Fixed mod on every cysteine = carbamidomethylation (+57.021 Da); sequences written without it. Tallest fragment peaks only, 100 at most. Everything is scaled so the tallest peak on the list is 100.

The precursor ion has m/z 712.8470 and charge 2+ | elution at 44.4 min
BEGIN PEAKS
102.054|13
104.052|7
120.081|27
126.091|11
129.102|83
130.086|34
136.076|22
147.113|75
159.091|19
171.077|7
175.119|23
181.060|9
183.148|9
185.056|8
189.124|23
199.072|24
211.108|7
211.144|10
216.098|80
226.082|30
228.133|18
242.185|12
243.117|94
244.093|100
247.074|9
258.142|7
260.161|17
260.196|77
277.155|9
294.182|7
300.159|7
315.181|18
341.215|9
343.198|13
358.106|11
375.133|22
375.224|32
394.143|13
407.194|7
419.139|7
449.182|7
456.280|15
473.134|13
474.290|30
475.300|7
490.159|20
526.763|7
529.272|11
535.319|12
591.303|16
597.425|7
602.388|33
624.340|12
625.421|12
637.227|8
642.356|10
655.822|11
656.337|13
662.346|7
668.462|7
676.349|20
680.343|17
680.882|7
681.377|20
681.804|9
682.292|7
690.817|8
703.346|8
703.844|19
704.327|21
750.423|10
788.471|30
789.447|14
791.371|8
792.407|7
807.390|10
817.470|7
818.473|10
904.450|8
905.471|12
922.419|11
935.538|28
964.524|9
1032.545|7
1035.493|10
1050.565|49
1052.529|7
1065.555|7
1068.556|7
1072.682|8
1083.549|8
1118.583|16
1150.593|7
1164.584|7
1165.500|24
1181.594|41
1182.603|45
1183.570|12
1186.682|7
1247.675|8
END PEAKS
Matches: {"NEMDFWKVDLK": "99%"}
PTMs: none | Molecular formula: C65H97N15O19S | Explained intensity: 60% | Bonds covered: 10 of 10 | Precursor neutral mass: 1423.679 Da | Residues the ladder does not order: none
Fragment ions: 147.11 [y1 +K] | 260.20 [y2 +L] | 375.22 [y3 +D] | 474.29 [y4 +V] | 602.39 [y5 +K] | 788.47 [y6 +W] | 935.54 [y7 +F] | 1050.57 [y8 +D] | 1181.59 [y9 +M] | 591.30 [y9^2] | 655.82 [y10^2 +E] | 244.09 [b2 +NE] | 375.13 [b3 +M] | 490.16 [b4 +D] | 637.23 [b5 +F] | 1165.50 [b9] | 129.10 [y1-H2O] | 130.09 [y1-NH3] | 242.19 [y2-H2O] | 456.28 [y4-H2O] | 1032.55 [y8-H2O] | 1164.58 [y9-NH3] | 226.08 [b2-H2O] | 358.11 [b3-NH3] | 473.13 [b4-NH3] | 216.10 [a2] | 703.84 [parent-H2O^2] | 704.33 [parent-NH3^2] | 247.07 [MD internal] | 315.18 [WK internal] | 343.20 [KVD internal] | 394.14 [MDF internal] | 449.18 [DFW internal] | 102.05 [imm. E] | 104.05 [imm. M] | 120.08 [imm. F] | 159.09 [imm. W] | 1182.60 [y9 13C]

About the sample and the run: Recorded for this sample: run type: standard. Which fragmentation method? HCD. Origin: chemical peptide synthesis.